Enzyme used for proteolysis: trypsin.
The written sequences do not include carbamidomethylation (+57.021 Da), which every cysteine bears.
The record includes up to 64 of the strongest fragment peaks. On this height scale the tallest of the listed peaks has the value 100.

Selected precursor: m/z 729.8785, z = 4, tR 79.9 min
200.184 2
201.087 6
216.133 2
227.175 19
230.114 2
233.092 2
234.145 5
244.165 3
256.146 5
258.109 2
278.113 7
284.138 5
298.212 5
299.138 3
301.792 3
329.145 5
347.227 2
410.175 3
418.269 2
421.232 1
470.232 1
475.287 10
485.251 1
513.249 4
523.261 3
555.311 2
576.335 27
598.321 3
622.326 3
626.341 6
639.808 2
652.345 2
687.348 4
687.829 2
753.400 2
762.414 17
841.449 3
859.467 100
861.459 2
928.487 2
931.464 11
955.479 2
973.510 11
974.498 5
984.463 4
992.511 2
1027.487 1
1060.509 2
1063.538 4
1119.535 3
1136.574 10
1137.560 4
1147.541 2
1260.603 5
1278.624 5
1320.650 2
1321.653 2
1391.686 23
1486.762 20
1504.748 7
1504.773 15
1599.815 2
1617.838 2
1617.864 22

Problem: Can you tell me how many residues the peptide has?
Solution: 26 residues long.

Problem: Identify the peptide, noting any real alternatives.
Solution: IIAEQAQELVHASNLYYNPWTGALSK - very strong

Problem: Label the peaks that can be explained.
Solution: 201.087 is internal AE, 216.133 is y2-H2O+, 227.175 is b2+, 230.114 is internal TGA, 234.145 is y2+, 256.146 is internal PW-CO, 258.109 is internal EQ, 278.113 is internal YN, 284.138 is internal PW, 298.212 is b3+, 329.145 is internal AEQ, 347.227 is y3+, 410.175 is internal HASN, 418.269 is y4+, 421.232 is y8-H2O++, 475.287 is y5+, 513.249 is internal PWTGA, 555.311 is b5+, 576.335 is y6+, 762.414 is y7+, 841.449 is y8-H2O+, 859.467 is y8+, 973.510 is y9+, 1136.574 is y10+, 1137.560 is y20-NH3++, 1486.762 is b14-H2O+, 1504.773 is b14+, 1617.864 is b15+

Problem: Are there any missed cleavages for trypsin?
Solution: None.

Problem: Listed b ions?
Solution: b2, b3, b5, b14 and b15.

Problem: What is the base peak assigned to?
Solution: Peak at m/z 859.467, assigned y8+: the last 8 residues (PWTGALSK), charge 1+.